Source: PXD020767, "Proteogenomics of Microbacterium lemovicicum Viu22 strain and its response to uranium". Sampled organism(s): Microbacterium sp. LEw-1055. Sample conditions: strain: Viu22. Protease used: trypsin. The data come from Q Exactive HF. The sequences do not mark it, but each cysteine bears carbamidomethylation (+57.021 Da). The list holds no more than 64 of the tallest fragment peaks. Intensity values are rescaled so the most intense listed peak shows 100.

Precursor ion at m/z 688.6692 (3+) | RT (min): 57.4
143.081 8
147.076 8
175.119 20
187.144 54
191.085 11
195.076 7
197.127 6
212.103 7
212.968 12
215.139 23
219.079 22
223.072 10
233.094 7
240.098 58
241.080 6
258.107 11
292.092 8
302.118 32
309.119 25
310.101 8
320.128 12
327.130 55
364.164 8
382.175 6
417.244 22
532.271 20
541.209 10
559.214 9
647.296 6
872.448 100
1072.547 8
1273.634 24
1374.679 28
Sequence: EQSMTITGGSSLPKDDIER
Match confidence: secure
Modified residues: none; Explained intensity: 81%; Cleavages seen: 8 of 18; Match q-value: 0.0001; Measured neutral mass: 2062.986 Da; Stretches of unproven order: E1-Q2, S3-I6, G8-L12, P13-K14, I17-E18
Annotation: y1 = 175.119; int(TI-CO) = 187.144; int(SM-CO) = 191.085; int(TI-H2O) = 197.127; int(TI) = 215.139; int(SM) = 219.079; int(MT) = 233.094; b2-H2O = 240.098; b2-NH3 = 241.080; b2 = 258.107; int(SMT-H2O) = 302.118; int(SMT) = 320.128; b3-H2O = 327.130; y3 = 417.244; y4 = 532.271; b5-H2O = 559.214; y5 = 647.296; y7 = 872.448; y12 = 1273.634; y13 = 1374.679